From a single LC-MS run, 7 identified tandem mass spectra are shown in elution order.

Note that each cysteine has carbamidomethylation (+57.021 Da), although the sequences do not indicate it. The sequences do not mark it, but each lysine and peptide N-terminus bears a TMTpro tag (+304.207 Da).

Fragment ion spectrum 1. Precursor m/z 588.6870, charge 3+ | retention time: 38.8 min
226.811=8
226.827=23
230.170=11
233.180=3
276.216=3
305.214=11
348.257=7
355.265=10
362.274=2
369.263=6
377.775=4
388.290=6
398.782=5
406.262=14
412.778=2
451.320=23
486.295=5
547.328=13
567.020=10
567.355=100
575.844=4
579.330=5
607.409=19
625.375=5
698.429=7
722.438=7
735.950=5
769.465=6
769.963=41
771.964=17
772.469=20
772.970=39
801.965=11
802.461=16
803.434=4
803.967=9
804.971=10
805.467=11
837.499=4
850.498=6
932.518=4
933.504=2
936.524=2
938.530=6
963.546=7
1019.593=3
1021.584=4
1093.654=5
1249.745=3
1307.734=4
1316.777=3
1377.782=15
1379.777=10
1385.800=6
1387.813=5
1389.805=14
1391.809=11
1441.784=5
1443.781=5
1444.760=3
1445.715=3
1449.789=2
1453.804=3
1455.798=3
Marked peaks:
ion	m/z
y1	451.320
y3	607.409
y4	722.438
b1 2+	369.263
b2 2+	412.778
b3 2+	486.295
b5 2+	579.330
y7-CH4SO	963.546
b5-CH4SO	1093.654
b7-CH4SO	1249.745
prec-CH4SO 3+	567.355
tag ion	305.214
Plausible peptides:
1. KSM[Oxidation]ADGVK [fairly confident]
Chemical formula: C58[13C]21H137N13[15N]6O22S
Calculated mass: 1763.0433 Da
Explained intensity: 30%
Bond coverage: 6 of 7
Observed mass: 1763.039 Da

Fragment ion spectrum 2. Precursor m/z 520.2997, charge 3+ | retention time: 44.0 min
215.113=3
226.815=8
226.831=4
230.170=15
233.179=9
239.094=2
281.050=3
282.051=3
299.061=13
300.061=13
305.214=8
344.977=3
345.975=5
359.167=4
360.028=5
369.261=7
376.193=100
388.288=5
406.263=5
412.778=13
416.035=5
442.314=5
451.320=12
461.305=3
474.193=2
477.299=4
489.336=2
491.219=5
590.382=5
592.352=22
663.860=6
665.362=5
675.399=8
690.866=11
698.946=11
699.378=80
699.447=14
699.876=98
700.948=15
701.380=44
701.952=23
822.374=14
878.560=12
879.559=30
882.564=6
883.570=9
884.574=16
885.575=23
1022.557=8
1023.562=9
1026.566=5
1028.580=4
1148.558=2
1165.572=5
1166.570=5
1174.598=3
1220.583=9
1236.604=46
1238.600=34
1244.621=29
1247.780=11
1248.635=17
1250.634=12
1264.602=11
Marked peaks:
ion	m/z
y4	376.193
y5	491.219
y8	822.374
b1 2+	369.261
b2 2+	412.778
b3 2+	461.305
b5 2+	592.352
y2-NH3	215.113
y4-NH3	359.167
y5-NH3	474.193
tag ion	305.214
Plausible peptides:
1. KSPFDSGGR [confident]
Chemical formula: C56[13C]14H113N15[15N]4O20
Calculated mass: 1557.8760 Da
Explained intensity: 20%
Bond coverage: 5 of 8
Observed mass: 1557.877 Da

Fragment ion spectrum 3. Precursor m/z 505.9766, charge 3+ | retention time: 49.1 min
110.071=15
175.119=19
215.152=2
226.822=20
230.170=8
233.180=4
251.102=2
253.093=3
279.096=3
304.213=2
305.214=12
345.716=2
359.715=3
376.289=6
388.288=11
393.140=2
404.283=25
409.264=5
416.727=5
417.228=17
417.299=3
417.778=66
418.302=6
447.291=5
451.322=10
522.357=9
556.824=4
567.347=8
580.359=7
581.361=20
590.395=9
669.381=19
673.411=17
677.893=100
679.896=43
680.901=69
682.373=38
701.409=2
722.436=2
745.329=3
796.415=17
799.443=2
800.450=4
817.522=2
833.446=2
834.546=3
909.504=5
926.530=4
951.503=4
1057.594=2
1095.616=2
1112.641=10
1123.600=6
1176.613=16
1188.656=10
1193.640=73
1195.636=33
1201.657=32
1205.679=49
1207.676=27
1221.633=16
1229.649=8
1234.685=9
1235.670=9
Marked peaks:
ion	m/z
y1	175.119
y2 2+	304.213
y4	834.546
y4 2+	417.778
y6	1112.641
y6 2+	556.824
b1	404.283
b2	567.347
b3	682.373
b4	796.415
b5	909.504
y2-NH3	590.395
y4-NH3	817.522
y4-NH3 2+	409.264
y6-NH3	1095.616
a1	376.289
int. YDN	393.140
tag ion	305.214
Plausible peptides:
1. VYDNLKR [confident]
Chemical formula: C56[13C]14H116N14[15N]4O18
Calculated mass: 1514.9066 Da
Explained intensity: 25%
Bond coverage: 6 of 6
Observed mass: 1514.908 Da

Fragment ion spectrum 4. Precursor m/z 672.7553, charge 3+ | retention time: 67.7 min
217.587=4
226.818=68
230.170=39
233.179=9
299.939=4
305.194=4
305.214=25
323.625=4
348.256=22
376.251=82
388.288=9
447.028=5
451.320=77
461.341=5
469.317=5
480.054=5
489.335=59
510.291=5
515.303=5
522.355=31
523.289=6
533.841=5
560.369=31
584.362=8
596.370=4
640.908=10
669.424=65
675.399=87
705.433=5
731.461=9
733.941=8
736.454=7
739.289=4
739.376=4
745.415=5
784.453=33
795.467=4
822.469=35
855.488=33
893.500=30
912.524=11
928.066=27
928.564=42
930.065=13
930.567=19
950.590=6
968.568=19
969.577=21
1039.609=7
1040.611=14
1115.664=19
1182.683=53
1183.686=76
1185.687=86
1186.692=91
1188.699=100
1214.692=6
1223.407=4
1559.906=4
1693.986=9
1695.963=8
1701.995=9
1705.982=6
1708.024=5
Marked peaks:
ion	m/z
y1	451.320
y4	736.454
y6	950.590
b3 2+	469.317
b4 2+	533.841
b5 2+	584.362
b6 2+	640.908
b7 2+	705.433
b8 2+	733.941
tag ion	305.214
Plausible peptides:
1. SIKETLEGVK [fairly confident]
Chemical formula: C72[13C]21H161N15[15N]6O26
Calculated mass: 2015.2448 Da
Explained intensity: 10%
Bond coverage: 7 of 9
Observed mass: 2015.244 Da
Apparently also in the isolation window: ALADFAK (2+, m/z 672.41): b2 489.335, y2 522.355, b3 560.369, y3 669.424, b4 675.399, y4 784.453, b5 822.469, y5 855.488

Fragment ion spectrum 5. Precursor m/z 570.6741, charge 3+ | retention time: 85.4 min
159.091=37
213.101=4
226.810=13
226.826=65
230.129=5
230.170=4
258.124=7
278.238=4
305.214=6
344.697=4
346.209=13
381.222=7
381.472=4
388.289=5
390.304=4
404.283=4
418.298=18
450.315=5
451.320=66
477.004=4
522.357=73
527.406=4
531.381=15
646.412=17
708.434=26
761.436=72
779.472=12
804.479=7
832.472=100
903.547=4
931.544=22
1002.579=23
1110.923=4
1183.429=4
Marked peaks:
ion	m/z
y1	451.320
y2	522.357
y3	708.434
y4	779.472
b1	418.298
b2	531.381
b3	646.412
b4	761.436
b5	832.472
b6	931.544
b7	1002.579
y3-NH3 2+	346.209
a1	390.304
a5	804.479
a6	903.547
int. AW-CO	230.129
int. AW	258.124
imm(W)	159.091
tag ion	305.214
Plausible peptides:
1. LIDDAVAWAK [confident]
Chemical formula: C67[13C]14H130N14[15N]4O21
Calculated mass: 1709.0009 Da
Explained intensity: 80%
Bond coverage: 9 of 9
Observed mass: 1709.000 Da

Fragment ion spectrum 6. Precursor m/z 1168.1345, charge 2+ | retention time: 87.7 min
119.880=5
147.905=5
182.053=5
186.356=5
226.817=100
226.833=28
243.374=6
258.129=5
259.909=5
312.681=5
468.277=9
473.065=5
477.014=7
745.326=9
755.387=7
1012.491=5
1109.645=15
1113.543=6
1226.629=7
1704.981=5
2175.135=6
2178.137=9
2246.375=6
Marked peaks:
ion	m/z
y9	1109.645
b1	468.277
b4	755.387
b6	1012.491
b7	1113.543
b8	1226.629
Plausible peptides:
1. YTGEQETLPLSPQWILR [fairly confident]
Chemical formula: C101[13C]7H168N24[15N]2O31
Calculated mass: 2334.2544 Da
Explained intensity: 19%
Bond coverage: 5 of 16
Observed mass: 2334.254 Da

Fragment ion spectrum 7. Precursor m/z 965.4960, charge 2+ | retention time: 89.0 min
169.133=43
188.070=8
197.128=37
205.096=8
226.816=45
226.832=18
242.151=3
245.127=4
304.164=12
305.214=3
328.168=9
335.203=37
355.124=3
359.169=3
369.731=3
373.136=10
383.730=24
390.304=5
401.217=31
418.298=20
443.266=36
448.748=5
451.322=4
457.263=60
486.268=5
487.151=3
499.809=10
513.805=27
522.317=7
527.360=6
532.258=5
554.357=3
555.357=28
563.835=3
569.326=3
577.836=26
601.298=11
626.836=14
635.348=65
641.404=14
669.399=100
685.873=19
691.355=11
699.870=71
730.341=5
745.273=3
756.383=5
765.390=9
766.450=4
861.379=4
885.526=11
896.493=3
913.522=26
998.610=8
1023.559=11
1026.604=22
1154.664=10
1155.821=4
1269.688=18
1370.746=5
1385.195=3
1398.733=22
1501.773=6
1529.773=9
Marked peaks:
ion	m/z
y1	205.096
y2	304.164
y3	401.217
y4	532.258
b1	418.298
b2	555.357
b3	669.399
b4	766.450
b5	913.522
b6	1026.604
b6 2+	513.805
b7	1154.664
b7 2+	577.836
b8	1269.688
b8 2+	635.348
b9	1398.733
b9 2+	699.870
b10	1529.773
b10 2+	765.390
b5-NH3	896.493
b7-NH3 2+	569.326
b8-NH3 2+	626.836
b9-NH3 2+	691.355
b10-H2O 2+	756.383
a1	390.304
a2	527.360
a3	641.404
a5	885.526
a6	998.610
a10	1501.773
int. PV-CO	169.133
int. PV	197.128
int. LQ	242.151
int. PF	245.127
int. MPV	328.168
int. QDE-H2O	355.124
int. NPF	359.169
int. QDE	373.136
int. PFLQ	486.268
int. PFLQD	601.298
int. PFLQDE	730.341
tag ion	305.214
Plausible peptides:
1. LHNPFLQDEMPVW [confident]
Chemical formula: C84[13C]7H133N19[15N]2O23S
Calculated mass: 1928.9779 Da
Explained intensity: 70%
Bond coverage: 12 of 12
Observed mass: 1928.977 Da

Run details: Enzyme: trypsin. Mass spectrometer: Orbitrap Fusion Lumos.